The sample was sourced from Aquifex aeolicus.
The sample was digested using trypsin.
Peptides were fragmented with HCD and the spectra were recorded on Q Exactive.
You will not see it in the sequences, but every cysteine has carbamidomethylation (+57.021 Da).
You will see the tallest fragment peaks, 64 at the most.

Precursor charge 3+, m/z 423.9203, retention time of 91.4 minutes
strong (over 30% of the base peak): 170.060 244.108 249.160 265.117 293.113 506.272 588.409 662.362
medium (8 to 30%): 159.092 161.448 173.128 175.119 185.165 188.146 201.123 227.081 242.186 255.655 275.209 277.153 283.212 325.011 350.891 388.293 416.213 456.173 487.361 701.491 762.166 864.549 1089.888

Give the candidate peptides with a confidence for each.
* IYEYLTVLKK - high

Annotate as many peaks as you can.
a2 249.160; y5 588.409; y6 701.491; y7 864.549; y3 388.293; b2 277.153; y4 487.361; y2 275.209

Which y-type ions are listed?
y2, y3, y4, y5, y6 and y7.

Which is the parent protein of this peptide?
CBS domain-containing protein (aq_040, O66456), residues 15 to 24.

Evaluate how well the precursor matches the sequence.
That is an error of +0.8 ppm, since the calculated m/z is 423.9200.